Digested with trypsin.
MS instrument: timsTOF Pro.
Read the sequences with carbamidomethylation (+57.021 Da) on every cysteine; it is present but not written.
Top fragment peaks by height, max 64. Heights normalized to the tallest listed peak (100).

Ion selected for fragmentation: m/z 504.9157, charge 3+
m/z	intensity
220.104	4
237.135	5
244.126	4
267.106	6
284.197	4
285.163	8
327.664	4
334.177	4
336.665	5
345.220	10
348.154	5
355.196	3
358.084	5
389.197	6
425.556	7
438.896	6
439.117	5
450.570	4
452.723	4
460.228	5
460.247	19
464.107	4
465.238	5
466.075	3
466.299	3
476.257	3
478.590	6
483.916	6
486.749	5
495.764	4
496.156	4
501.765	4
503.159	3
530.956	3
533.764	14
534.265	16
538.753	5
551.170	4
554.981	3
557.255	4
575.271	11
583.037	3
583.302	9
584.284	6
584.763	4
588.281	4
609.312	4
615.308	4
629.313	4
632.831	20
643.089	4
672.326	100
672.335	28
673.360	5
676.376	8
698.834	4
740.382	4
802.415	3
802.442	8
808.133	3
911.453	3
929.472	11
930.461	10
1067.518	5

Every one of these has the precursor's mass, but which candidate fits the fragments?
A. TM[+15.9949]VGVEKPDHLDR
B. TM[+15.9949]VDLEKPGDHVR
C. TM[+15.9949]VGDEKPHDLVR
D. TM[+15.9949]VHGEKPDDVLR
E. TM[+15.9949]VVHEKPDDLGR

It is E, TM[+15.9949]VVHEKPDDLGR.

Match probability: 0.99
Interpreted peaks: {"y3": 345.220, "y4": 460.247, "y5": 575.271, "y6": 672.335, "y6++": 336.665, "y8": 929.472, "y8++": 465.238, "y9++": 533.764, "y10++": 583.302, "y10+++": 389.197, "y11++": 632.831, "b3": 348.154, "b5": 584.284, "b10++": 584.763, "y5-H2O": 557.255, "y6-H2O++": 327.664, "y8-H2O": 911.453, "internal EKP": 355.196, "y9++ 13C": 534.265}